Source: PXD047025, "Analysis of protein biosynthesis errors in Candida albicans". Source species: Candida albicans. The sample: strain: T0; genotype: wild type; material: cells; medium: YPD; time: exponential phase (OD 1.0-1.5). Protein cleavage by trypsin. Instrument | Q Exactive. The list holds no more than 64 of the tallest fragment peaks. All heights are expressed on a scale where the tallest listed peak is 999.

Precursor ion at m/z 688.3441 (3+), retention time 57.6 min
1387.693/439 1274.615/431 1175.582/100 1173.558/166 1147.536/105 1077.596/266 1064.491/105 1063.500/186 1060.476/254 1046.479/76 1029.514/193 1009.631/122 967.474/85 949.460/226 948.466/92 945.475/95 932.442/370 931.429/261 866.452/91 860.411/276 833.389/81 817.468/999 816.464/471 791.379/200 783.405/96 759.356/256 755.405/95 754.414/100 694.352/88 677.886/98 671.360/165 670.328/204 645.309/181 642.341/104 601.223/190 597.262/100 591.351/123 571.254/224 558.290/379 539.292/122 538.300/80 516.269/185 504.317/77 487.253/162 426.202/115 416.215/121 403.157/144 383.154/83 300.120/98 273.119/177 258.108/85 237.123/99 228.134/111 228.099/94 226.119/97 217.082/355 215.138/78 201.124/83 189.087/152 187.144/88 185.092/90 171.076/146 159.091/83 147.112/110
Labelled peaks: 147.112 [y1], 228.099 [b2-H2O], 273.119 [int. NSA], 416.215 [b4], 487.253 [b5], 558.290 [b6], 671.360 [b7], 754.414 [b8-H2O], 791.379 [y7], 931.429 [y9-H2O], 949.460 [y9], 1046.479 [y10-NH3], 1063.500 [y10], 1387.693 [b14]
Shortlist:
1) (+57.02)-TSAVAALTEVNSADEAELSK | very weak, 35%
Observed mass: 2062.010 Da